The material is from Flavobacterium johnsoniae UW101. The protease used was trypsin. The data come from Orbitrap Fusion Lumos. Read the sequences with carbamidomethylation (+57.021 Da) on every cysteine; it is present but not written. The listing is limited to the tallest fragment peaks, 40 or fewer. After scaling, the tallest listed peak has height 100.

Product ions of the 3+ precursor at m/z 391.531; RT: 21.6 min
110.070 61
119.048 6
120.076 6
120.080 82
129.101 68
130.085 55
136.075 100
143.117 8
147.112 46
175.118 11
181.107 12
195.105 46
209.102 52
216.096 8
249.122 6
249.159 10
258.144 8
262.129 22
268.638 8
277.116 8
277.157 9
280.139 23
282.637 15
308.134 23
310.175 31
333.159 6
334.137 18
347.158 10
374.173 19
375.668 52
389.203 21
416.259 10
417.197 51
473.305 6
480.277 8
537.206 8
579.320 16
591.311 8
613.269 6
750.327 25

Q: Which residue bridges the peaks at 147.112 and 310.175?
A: The separation is 163.063, consistent with tyrosine (Y) at residue mass 163.063.

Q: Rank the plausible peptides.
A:
* HAAHFEGIYK | 99%

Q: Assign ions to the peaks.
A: 147.11 -> y1, 310.18 -> y2, 480.28 -> y4, 209.10 -> b2, 280.14 -> b3, 417.20 -> b4, 282.64 -> b5^2, 347.16 -> b6^2, 750.33 -> b7, 375.67 -> b7^2, 129.10 -> y1-H2O, 130.09 -> y1-NH3, 591.31 -> y5-H2O, 262.13 -> b3-H2O, 181.11 -> a2, 389.20 -> a4, 249.12 -> int. FE-CO, 277.12 -> int. FE, 334.14 -> int. FEG, 110.07 -> imm H, 120.08 -> imm F, 136.08 -> imm Y

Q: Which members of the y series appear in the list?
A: y1, y2 and y4.

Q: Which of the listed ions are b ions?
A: b2, b3, b4, b5, b6 and b7.